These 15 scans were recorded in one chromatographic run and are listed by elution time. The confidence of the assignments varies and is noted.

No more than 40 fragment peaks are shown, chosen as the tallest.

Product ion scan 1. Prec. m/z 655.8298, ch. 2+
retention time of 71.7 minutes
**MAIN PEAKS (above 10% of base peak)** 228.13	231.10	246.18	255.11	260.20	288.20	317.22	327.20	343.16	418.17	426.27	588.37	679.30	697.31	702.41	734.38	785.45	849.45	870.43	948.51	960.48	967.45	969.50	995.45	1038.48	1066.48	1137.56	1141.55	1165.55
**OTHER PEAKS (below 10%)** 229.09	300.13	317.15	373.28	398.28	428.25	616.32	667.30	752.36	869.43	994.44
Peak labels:
228.13,b3
343.16,b4
246.18,y2
317.22,y3
869.43,y9
994.44,b11
Interpretation: AVGDVGVSASEAVK plus a sodium ion in place of a proton (+21.982 Da), site not determined, tentative, 40% / another sequence or form, tentative, 60%

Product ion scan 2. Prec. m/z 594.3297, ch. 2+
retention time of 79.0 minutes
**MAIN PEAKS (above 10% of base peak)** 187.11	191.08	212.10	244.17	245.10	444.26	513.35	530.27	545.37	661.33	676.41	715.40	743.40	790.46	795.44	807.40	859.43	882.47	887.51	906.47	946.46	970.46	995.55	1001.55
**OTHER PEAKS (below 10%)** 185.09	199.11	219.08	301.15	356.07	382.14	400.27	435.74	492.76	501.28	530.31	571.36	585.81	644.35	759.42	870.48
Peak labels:
887.51,y7
444.26,y7 2+
187.11,b2
790.46,y6
1001.55,y8
513.35,y4
676.41,y5
212.10,int(NP)
244.17,y2
400.27,y3
435.74,y7-NH3 2+
501.28,y8 2+
870.48,y7-NH3
492.76,y8-NH3 2+
530.31,int(YIRP)
644.35,int(PNYIR)
301.15,b3
585.81,precursor-NH3 2+
Interpretation: SVNPNYIRPK, firm, 99%
Intensity explained: 55%
Bond coverage: 7 of 9
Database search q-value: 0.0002

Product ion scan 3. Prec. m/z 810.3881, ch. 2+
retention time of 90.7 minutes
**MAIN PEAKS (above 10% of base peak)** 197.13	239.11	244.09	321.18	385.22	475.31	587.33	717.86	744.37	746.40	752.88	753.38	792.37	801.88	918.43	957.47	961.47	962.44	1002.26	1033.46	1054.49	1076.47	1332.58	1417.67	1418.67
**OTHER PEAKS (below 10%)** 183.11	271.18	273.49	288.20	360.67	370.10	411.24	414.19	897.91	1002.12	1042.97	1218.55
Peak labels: none
Interpretation: no reliable match

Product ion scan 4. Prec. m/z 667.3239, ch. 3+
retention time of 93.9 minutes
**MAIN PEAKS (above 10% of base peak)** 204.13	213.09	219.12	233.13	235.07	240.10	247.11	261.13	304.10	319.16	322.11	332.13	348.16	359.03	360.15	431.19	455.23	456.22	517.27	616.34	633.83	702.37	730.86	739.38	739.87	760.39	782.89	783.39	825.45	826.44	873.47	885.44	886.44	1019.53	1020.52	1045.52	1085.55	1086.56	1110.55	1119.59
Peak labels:
739.87,y14 2+
322.11,b3
783.39,y15 2+
1020.52,y10
204.13,y2
319.16,y3
360.15,int(PDF)
730.86,y14-H2O 2+
304.10,b3-H2O
456.22,y4
826.44,y8
1119.59,y11
633.83,y12 2+
348.16,int(SM(ox)I)
Interpretation: SSM(ox)ISPDFVGHTVAVHN(deam)GK, firm, 98%
Intensity explained: 40%
Bond coverage: 10 of 18
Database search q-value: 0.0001

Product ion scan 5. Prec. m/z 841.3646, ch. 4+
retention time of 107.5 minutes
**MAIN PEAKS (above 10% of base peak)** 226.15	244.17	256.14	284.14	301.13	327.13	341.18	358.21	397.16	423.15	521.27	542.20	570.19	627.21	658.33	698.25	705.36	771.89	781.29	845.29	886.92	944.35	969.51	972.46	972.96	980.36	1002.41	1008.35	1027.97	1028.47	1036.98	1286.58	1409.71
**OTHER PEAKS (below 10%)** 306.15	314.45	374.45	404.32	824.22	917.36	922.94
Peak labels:
845.29,b8
1008.35,b9
698.25,b7
244.17,y2
980.36,a9
570.19,b5
972.96,y17 2+ iso1
944.35,b9-CH4SO
542.20,a5
256.14,int(PW-CO)
658.33,y5
1028.47,y18-NH3 2+ iso1
358.21,y3
781.29,b8-CH4SO
972.46,y17 2+
284.14,int(PW)
226.15,y2-H2O
627.21,b6
969.51,y8
301.13,int(YH)
1027.97,y18-NH3 2+
521.27,y4
341.18,y3-NH3
423.15,b8 2+
Interpretation: DN(-nh3)GYHGAM(ox)YPWQTADDGREETPTIHYNPK, speculative, 35% / another sequence or form, fair, 65%

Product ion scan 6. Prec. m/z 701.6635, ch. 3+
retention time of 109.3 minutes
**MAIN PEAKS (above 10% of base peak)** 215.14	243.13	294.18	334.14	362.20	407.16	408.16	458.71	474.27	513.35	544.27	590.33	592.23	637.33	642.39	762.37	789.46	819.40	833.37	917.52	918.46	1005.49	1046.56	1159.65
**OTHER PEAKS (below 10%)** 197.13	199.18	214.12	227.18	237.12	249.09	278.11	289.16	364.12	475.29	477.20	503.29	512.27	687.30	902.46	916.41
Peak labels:
819.40,y8
590.33,y5
1005.49,y10
918.46,y9
592.23,b5
762.37,y7
215.14,int(TI)
833.37,b7
249.09,b2
916.41,b8-H2O
214.12,int(VGG)
364.12,b3
477.20,b4
687.30,b6-H2O
197.13,int(TI-H2O)
289.16,y2
503.29,y4
Interpretation: TM(ox)DLDLQTYSVGGDSTINR selected as M+1, firm, 99%
Intensity explained: 55%
Bond coverage: 12 of 18
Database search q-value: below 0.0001

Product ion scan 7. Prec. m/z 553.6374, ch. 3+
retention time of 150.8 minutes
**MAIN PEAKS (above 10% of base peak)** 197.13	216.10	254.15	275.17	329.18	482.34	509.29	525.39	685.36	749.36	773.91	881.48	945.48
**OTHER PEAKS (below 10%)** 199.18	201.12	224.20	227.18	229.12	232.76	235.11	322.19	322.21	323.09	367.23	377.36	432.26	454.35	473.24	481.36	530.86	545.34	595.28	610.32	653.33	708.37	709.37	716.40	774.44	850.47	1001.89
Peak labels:
749.36,y7
685.36,y7-CH4SO
945.48,y9
881.48,y9-CH4SO
216.10,b2
329.18,b3
473.24,y9 2+
Interpretation: TNILASIPVGEAM(ox)LGR selected as M+1, fair, 70% / another sequence or form, speculative, 30%

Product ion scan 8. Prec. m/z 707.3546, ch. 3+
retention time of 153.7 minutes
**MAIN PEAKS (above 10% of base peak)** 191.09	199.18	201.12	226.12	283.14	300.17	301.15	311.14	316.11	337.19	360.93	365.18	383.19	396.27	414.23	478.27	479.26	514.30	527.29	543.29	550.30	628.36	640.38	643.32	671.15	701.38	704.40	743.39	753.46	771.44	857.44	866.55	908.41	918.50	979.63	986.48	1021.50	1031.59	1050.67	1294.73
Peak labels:
414.23,y4
986.48,y9
301.15,y3
857.44,y8
743.39,y7
1021.50,b8
300.17,b2
628.36,y6
543.29,b4
Interpretation: IWDKIYDSIENDTIIN(-nh3)GK, fair, 75% / another sequence or form, speculative, 25%

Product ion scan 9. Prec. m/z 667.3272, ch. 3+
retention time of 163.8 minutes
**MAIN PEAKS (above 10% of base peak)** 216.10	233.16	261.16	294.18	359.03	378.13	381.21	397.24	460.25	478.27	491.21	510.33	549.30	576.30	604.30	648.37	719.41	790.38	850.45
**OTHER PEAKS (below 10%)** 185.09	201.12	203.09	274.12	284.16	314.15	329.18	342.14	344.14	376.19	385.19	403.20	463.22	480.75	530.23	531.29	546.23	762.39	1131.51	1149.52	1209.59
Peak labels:
478.27,y4
719.41,y7
549.30,y5
648.37,y6
850.45,y8
233.16,a2
491.21,b4
261.16,b2
294.18,y2
378.13,int(FDD)
460.25,y4-H2O
604.30,b5
790.38,b6
381.21,y3
576.30,a5
216.10,int(SQ)
480.75,y9-H2O 2+
344.14,int(DDI)
463.22,a4
274.12,int(WS)
203.09,int(MA)
1209.59,y12
403.20,int(APSF)
531.29,y5-H2O
1149.52,b10
185.09,int(PS)
376.19,b3
1131.51,b10-H2O
530.23,int(DDIW)
762.39,a6
Interpretation: LFDDIWSGSQMAVAPSFK selected as M+1, firm, 99%
Intensity explained: 88%
Bond coverage: 12 of 17
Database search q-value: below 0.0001

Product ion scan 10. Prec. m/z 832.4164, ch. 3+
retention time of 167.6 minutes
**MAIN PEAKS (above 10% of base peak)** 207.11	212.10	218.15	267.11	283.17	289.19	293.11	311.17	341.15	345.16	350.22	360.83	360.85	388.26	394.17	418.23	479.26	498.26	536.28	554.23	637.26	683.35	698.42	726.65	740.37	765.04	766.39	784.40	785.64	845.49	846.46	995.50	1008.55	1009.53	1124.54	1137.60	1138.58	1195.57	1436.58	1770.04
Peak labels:
784.40,b7
766.39,b7-H2O
212.10,int(PN)
289.19,y3
683.35,b6
995.50,b9
1137.60,y10
1124.54,b10
1195.57,b11
293.11,int(YE)
218.15,y2
350.22,b3
341.15,int(PNE)
479.26,b4
698.42,y7
388.26,y4
1008.55,y9
267.11,int(HE)
311.17,int(NT(-h2o)L)
845.49,y8
498.26,b9 2+
536.28,b5
345.16,int(FNT(-h2o))
Interpretation: IVHEGFTPNEAYEYFNT(-h2o)LVAAK, good, 85% / another sequence or form, speculative, 15%
Intensity explained: 71%
Bond coverage: 15 of 21
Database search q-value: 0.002

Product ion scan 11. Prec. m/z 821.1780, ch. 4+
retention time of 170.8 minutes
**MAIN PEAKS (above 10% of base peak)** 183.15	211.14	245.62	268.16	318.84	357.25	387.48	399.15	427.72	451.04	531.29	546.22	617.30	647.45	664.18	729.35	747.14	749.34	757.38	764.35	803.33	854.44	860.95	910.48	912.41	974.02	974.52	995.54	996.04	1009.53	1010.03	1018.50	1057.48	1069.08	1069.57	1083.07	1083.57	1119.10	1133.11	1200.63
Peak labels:
854.44,y8
1010.03,b17 2+
427.72,y8 2+
1083.57,b18 2+
757.38,y7
974.52,b16 2+
1133.11,b19 2+
749.34,b6
912.41,b7
910.48,b15 2+
183.15,int(PL-CO)
617.30,b5-NH3
860.95,b14 2+
531.29,y5
211.14,int(PL)
Interpretation: RMAQFDYLIN(deam)RPLTVQAFVYPPEAGQQK, fair, 80% / another sequence or form, speculative, 20%

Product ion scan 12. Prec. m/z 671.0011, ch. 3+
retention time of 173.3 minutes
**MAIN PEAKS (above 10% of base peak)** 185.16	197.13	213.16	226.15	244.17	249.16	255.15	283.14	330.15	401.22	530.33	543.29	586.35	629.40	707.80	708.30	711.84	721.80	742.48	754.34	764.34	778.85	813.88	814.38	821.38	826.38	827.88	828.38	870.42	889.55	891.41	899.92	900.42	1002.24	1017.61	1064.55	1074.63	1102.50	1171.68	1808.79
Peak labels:
244.17,y2
185.16,a2
900.42,y15 2+ iso1
899.92,y15 2+
213.16,b2
826.38,y14 2+
226.15,y2-H2O
891.41,y15-NH3 2+
Interpretation: VLFSSVLYPENYGFIPK, carrying a calcium ion in place of two protons (+37.947 Da) at an undetermined site, tentative, 40% / another sequence or form, tentative, 60%

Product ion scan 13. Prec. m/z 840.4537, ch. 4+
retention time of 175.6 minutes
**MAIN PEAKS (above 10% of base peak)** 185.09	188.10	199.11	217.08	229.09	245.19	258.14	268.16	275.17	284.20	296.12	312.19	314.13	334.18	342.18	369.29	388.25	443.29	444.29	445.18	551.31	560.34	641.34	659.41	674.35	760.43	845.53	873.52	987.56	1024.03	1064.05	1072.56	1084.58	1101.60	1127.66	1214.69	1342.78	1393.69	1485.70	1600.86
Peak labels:
1101.60,b10
760.43,b7
1072.56,y19 2+
314.13,int(PSE)
873.52,b8
284.20,int(ALV)
987.56,b9
296.12,int(PSE-H2O)
229.09,int(NN)
445.18,int(PSEM)
560.34,y5
258.14,y2-NH3
551.31,b10 2+
1600.86,y14
1214.69,b11
1127.66,y10
388.25,y3
275.17,y2
1084.58,b10-NH3
659.41,y6
1024.03,y18 2+
217.08,int(SE)
185.09,int(PS)
334.18,int(GYL)
1064.05,y19-NH3 2+
342.18,int(INN)
1342.78,y12
Interpretation: KIGQGYLINNLPSEMVEESKFHALVTALQK selected as M+1, good, 90%
Intensity explained: 70%
Bond coverage: 13 of 29
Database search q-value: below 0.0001

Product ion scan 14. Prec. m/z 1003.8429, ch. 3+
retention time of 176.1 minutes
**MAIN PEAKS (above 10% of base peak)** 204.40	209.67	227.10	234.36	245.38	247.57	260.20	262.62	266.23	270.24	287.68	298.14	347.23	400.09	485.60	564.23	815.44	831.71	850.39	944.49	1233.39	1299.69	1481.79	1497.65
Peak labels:
944.49,b8
815.44,b7
1299.69,b11
347.23,y3
260.20,y2
Interpretation: LLGRYPDELLEM(ox)ASPEHFGTEFLSLK selected as M+1, tentative, 60% / another sequence or form, tentative, 40%

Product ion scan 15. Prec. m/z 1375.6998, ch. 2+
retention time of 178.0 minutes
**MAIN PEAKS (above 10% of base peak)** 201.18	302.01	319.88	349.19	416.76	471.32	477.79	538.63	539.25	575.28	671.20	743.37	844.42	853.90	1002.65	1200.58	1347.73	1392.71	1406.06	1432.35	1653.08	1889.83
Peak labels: none
Interpretation: unknown

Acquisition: The origin of the sample is Chlorobaculum tepidum TLS. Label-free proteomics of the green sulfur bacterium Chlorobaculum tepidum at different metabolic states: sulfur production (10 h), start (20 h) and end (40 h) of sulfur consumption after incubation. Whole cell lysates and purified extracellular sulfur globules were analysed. Recorded for this sample: material: whole cell lysate; time: 40 hours post incubation. Digested with trypsin. MS2 fragmentation method: HCD.